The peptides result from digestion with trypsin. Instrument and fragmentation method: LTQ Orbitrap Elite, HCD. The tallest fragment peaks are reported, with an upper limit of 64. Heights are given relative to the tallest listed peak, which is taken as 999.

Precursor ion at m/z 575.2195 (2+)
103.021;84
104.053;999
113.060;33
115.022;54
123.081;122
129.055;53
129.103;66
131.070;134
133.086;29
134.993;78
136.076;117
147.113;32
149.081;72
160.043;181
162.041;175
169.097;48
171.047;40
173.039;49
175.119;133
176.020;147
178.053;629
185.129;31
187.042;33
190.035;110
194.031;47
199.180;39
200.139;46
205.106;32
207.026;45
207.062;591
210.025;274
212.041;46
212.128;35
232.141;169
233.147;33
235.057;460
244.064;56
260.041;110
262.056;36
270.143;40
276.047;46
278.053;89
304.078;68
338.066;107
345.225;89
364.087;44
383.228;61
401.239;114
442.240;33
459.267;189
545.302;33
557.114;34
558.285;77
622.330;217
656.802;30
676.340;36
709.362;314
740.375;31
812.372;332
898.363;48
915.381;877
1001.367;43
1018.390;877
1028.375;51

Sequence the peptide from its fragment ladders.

The precursor is at m/z 575.2195, its charge is 2+, and its neutral mass is 1148.424 Da.

y ladder, read from the C-terminal end, beginning with water plus a proton (19.018):
y1 175.119: +156.101 = R
y2 232.141: +57.022 = G
y3 345.225: +113.084 = L/I
y4 459.267: +114.042 = N
y5 622.330: +163.063 = Y
y6 709.362: +87.032 = S
y7 812.372: +103.010 = C
y8 915.381: +103.009 = C
y9 1018.390: +103.009 = C
From: last y ion; to: whole peptide (MH+); difference: 131.04 = M

b ions read from the N-terminal end; the starting point is a proton (1.007):
b2 235.057: +234.050 = maybe M(+15.99) + S; order not shown
b3 338.066: +103.009 = C

Result: MCCCSYNIGR, 1148.424 Da (calculated). Note that the steps do not separate L from I.

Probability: 99%
Interpreted peaks: Imm-M = 104.053 | Imm-Y = 136.076 | y1 = 175.119 | internal CC = 207.026 | a2 = 207.062 | y2 = 232.141 | y2+i = 233.147 | b2 = 235.057 | b3 = 338.066 | y3 = 345.225 | y4-NH3 = 442.240 | y4 = 459.267 | y5 = 622.330 | y6 = 709.362 | y7 = 812.372 | y8-NH3 = 898.363 | y8 = 915.381 | y9-NH3 = 1001.367 | y9 = 1018.390